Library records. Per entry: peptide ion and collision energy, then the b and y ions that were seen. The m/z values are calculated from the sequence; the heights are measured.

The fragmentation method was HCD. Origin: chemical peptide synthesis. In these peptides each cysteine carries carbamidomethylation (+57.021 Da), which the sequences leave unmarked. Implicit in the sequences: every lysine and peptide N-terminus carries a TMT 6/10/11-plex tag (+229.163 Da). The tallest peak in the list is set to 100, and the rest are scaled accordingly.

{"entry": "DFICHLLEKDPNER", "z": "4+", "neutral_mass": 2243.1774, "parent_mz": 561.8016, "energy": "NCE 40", "mz_array": [175.119, 304.162, 345.197, 451.723, 492.266, 493.942, 494.275, 508.265, 515.257, 558.796, 605.350, 615.338, 630.284, 671.880, 740.409, 765.380, 820.425, 902.439, 1229.669], "intensity_array": [18, 2, 20, 13, 48, 1, 8, 3, 100, 7, 44, 26, 2, 19, 5, 46, 2, 4, 1], "label": ["y1", "y2", "b1", "b5++", "b2", "y10+++", "y6++", "b6++", "y4", "y7++", "b3", "y8++", "y5", "y9++", "y10++", "b4", "y11++", "b5", "y8"]}

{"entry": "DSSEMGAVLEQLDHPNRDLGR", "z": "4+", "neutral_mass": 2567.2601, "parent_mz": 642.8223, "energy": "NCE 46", "mz_array": [175.119, 232.140, 345.224, 365.701, 414.228, 432.229, 460.251, 482.757, 519.261, 540.271, 596.813, 597.315, 648.304, 660.842, 725.363, 779.344, 781.905, 827.448, 836.366, 907.403, 964.507, 1006.471], "intensity_array": [26, 5, 50, 3, 20, 14, 9, 69, 24, 2, 3, 4, 100, 3, 3, 17, 4, 5, 54, 30, 2, 4], "label": ["y1", "y2", "y3", "y6++", "y7++", "b2", "y4", "y8++", "b3", "y9++", "y10++", "y16+++", "b4", "y11++", "y12++", "b5", "y13++", "y7", "b6", "b7", "y8", "b8"]}

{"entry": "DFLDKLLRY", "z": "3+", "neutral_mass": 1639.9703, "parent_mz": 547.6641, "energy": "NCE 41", "mz_array": [182.081, 338.182, 345.197, 451.266, 461.308, 492.266, 518.821, 539.321, 564.350, 575.363, 595.863, 605.350, 648.898, 652.405, 720.377], "intensity_array": [6, 7, 39, 7, 32, 42, 3, 100, 8, 5, 53, 23, 29, 33, 84], "label": ["y1", "y2", "b1", "y3", "y5++", "b2", "y6++", "b5++", "y4", "y7++", "b6++", "b3", "y8++", "b7++", "b4"]}

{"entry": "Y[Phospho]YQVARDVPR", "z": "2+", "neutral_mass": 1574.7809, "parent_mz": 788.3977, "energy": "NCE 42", "mz_array": [175.119, 272.172, 371.240, 470.770, 473.200, 486.267, 545.768, 552.301, 603.281, 636.263, 642.368, 652.816, 701.342, 713.405, 764.322, 812.474, 863.390, 934.427, 1090.528, 1103.596, 1205.555, 1304.624], "intensity_array": [72, 60, 100, 1, 41, 22, 12, 6, 34, 18, 2, 6, 6, 5, 43, 2, 21, 14, 5, 4, 15, 5], "label": ["y1", "y2", "y3", "y8++", "b1", "y4", "b6++", "y9++", "b7++", "b2", "y5", "b8++", "b9++", "y6", "b3", "y7", "b4", "b5", "b6", "y9", "b7", "b8"]}

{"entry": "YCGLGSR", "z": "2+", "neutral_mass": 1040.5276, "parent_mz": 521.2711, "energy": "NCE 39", "mz_array": [175.119, 262.151, 319.172, 393.234, 432.257, 489.278, 553.264, 610.286, 649.309, 723.370, 780.391, 867.423], "intensity_array": [100, 7, 11, 38, 7, 23, 21, 73, 34, 40, 41, 23], "label": ["y1", "y2", "y3", "b1", "y4", "y5", "b2", "b3", "y6", "b4", "b5", "b6"]}

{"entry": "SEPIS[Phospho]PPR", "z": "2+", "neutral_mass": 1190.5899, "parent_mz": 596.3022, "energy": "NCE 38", "mz_array": [175.119, 272.172, 317.202, 369.224, 446.245, 543.298, 656.382], "intensity_array": [42, 7, 18, 100, 70, 9, 9], "label": ["y1", "y2", "b1", "y3", "b2", "b3", "b4"]}

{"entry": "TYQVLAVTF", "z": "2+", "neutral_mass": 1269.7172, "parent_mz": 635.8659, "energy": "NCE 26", "mz_array": [166.086, 267.134, 366.202, 622.340, 721.408, 834.492, 905.529, 1004.598, 1105.646], "intensity_array": [9, 49, 4, 11, 55, 38, 100, 63, 6], "label": ["y1", "y2", "y3", "b3", "b4", "b5", "b6", "b7", "b8"]}